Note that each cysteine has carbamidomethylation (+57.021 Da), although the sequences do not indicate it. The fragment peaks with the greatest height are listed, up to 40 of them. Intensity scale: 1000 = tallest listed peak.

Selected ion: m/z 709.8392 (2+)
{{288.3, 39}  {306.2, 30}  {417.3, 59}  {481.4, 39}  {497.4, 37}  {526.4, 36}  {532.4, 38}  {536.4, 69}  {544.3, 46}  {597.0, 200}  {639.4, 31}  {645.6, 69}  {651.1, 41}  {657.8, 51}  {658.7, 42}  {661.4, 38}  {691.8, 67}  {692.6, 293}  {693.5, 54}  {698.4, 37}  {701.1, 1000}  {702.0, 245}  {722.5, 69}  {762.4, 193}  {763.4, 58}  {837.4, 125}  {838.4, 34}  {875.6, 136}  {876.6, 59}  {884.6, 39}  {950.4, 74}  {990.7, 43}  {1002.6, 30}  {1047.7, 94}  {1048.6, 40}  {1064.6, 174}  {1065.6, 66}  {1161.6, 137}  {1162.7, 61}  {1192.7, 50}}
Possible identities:
  EKNGDITEDELR | 0.99
Mods: none | Calculated mass: 1417.6685 Da | Matched intensity: 55% | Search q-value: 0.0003 | Protein: Ribosome-recycling factor (frr, P81101) | Organism: Bacillus subtilis | Neutral mass: 1417.664 Da | Stretches of unproven order: L11-R12
What each peak is: {"288.3": "y2", "417.3": "y3", "526.4": "b5-H2O", "532.4": "y4", "544.3": "b5", "639.4": "b6-H2O", "645.6": "y11²⁺", "661.4": "y5", "701.1": "parent-H2O²⁺", "762.4": "y6", "763.4": "y6 13C", "875.6": "y7", "876.6": "y7 13C", "990.7": "y8", "1002.6": "b9", "1047.7": "y9", "1048.6": "y9 13C", "1161.6": "y10", "1162.7": "y10 13C"}

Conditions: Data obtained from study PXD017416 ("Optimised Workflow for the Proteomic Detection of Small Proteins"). Biological source: Bacillus subtilis subsp. subtilis str. 168. The sample: strain: 168 trp+; material: cells (intracellular proteins); extract: Arg-C digest; method: LTQ Orbitrap Elite, CID. The peptide ions were fragmented by CID. Fragment masses are of low resolution, good to about 0.5 m/z.